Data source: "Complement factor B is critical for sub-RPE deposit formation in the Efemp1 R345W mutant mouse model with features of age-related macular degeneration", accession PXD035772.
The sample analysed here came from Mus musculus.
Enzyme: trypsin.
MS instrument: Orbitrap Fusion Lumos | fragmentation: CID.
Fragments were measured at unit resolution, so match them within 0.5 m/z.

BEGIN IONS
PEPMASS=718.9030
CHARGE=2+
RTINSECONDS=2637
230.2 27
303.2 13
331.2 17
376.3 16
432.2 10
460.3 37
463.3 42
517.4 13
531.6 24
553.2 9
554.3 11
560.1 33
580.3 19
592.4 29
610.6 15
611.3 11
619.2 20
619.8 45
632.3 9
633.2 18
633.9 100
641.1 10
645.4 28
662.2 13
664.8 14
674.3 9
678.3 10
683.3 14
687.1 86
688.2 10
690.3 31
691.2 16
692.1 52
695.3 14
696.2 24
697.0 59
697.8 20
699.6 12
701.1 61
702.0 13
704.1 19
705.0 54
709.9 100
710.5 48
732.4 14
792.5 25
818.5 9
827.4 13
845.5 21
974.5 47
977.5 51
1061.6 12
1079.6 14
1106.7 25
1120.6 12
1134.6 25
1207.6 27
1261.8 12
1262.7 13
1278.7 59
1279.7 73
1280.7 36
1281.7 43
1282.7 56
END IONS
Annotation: 303.2 is a1, 331.2 is b1, 376.3 is y1, 432.2 is a2, 460.3 is b2, 463.3 is y2, 592.4 is y3, 645.4 is b4, 709.9 is precursor-H2O++, 732.4 is b5, 792.5 is y5, 827.4 is b6-H2O, 845.5 is b6, 974.5 is b7, 977.5 is y7, 1061.6 is b8, 1106.7 is y8
Call: [TMT6plex]-TEGQSLESK[TMT6plex], 0.99
Elemental formula: C55[13C]8H107N13[15N]2O22; Precursor mass error: -0.7 ppm; Explained intensity: 27%; Backbone bonds with an ion: 7 of 8; Measured neutral mass: 1435.791 Da